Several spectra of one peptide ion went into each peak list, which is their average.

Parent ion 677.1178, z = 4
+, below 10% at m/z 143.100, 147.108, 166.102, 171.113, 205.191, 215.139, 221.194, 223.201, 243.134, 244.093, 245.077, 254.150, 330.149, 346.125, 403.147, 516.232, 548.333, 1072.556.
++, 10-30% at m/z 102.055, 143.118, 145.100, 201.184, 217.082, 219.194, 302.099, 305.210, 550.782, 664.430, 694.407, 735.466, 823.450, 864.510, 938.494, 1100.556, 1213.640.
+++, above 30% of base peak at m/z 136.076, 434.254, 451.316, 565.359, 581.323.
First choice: (+304.21)-EFLENYLLTDEGLEAVNK(+304.21)
How sure: 99%
Modifications: an iTRAQ 8-plex tag on the N-terminus and an iTRAQ 8-plex tag on K18
Elemental formula: C108[13C]14H193N27[15N]2O39
Intensity explained: 77%
Bond coverage: 11 of 17
Protein match: Maltose/maltodextrin-binding periplasmic protein (malE, P0AEX9)
Position in protein: 304-321
Species: Escherichia coli
Order not shown by the fragments: N5-Y6, L8-L13
Ions assigned: 102.055 = immonium E, 136.076 = immonium Y, 143.118 = internal-GL-CO, 171.113 = internal-GL, 215.139 = internal-LT, 217.082 = internal-TD, 243.134 = internal-LE, 244.093 = internal-EN, 245.077 = internal-DE, 302.099 = internal-DEG, 305.210 = intact tag, 346.125 = internal-TDE, 403.147 = internal-TDEG, 434.254 = b1, 451.316 = y1, 548.333 = y2-NH3, 565.359 = y2, 581.323 = b2, 664.430 = y3, 694.407 = b3, 735.466 = y4, 823.450 = b4, 864.510 = y5, 1072.556 = a6, 1100.556 = b6, 1213.640 = b7

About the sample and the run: Sample origin: Escherichia coli. Note that fragmentation was by HCD.